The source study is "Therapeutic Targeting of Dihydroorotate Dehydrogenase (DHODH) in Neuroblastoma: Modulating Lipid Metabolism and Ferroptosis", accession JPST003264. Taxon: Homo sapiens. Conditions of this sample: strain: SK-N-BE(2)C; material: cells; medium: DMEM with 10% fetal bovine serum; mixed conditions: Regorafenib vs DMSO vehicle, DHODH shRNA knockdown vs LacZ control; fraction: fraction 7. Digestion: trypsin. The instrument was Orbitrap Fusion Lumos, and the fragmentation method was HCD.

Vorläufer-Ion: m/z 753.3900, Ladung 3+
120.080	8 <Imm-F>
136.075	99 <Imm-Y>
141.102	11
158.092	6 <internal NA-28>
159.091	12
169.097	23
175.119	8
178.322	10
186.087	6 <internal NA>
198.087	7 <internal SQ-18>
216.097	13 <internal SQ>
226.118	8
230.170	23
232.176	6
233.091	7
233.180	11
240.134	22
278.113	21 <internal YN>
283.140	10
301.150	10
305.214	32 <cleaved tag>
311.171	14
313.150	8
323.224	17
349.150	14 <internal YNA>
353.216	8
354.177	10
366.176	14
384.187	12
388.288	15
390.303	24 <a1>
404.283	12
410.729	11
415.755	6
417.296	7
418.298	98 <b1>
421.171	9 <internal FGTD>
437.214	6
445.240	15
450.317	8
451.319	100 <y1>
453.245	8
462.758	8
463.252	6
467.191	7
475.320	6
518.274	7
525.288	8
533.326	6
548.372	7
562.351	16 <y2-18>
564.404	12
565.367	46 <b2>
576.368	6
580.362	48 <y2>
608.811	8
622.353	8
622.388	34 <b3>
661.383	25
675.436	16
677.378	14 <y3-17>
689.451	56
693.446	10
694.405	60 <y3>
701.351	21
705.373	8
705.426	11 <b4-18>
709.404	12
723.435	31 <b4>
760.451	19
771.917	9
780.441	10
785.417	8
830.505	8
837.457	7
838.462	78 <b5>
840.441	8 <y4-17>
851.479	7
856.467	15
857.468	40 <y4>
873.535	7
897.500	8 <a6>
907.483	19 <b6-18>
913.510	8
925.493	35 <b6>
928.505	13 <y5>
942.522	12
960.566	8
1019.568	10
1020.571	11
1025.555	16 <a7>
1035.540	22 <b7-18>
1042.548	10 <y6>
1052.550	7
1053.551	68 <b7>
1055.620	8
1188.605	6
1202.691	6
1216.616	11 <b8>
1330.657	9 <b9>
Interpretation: (tmtpro)-IFGTDSQYNAYNEK(tmtpro)
Chance of being right: 0.99
PTMs: a TMTpro tag on the N-terminus and a TMTpro tag on K14; Elemental formula: C89[13C]14H154N20[15N]4O32; Theoretical neutral mass: 2257.1512 Da; Mass error: -1.3 ppm; Intensity explained: 58%; Backbone bonds with an ion: 13 of 13; From protein: Methylsterol monooxygenase 1 (MSMO1, Q15800); Location: 271-284; Protein's organism: Homo sapiens